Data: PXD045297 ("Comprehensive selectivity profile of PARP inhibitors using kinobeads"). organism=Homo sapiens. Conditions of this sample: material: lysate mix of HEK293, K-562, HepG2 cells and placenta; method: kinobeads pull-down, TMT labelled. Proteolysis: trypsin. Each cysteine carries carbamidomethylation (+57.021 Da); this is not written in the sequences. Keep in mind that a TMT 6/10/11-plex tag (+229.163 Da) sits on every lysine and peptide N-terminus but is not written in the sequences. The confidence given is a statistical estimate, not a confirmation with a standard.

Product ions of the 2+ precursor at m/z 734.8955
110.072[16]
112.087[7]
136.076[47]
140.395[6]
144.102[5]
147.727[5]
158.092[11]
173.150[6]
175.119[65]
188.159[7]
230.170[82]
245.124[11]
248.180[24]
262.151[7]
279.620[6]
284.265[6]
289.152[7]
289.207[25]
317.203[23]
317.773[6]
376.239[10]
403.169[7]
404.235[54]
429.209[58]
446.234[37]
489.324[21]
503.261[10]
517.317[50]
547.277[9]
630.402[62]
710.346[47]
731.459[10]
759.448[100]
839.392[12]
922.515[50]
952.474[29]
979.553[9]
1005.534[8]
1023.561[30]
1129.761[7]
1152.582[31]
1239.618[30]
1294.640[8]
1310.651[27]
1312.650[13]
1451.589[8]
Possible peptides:
* SSLLEYTPSSR [0.99]
Monoisotopic mass: 1467.7772 Da | Explained intensity: 80% | Bond coverage: 9 of 10 | Observed mass: 1467.776 Da
Peak labels:
m/z 759.45: b5
m/z 230.17: tag ion
m/z 175.12: y1
m/z 630.40: b4
m/z 429.21: y4-NH3
m/z 404.24: b2
m/z 517.32: b3
m/z 922.52: b6
m/z 136.08: imm Y
m/z 710.35: y6
m/z 446.23: y4
m/z 1152.58: y10
m/z 1023.56: b7
m/z 952.47: y8
m/z 289.21: a1
m/z 317.20: b1
m/z 489.32: a3
m/z 839.39: y7
m/z 245.12: y2-NH3
m/z 158.09: y1-NH3
m/z 376.24: a2
m/z 547.28: y5
m/z 1005.53: b7-H2O
m/z 112.09: imm R-NH3
m/z 262.15: y2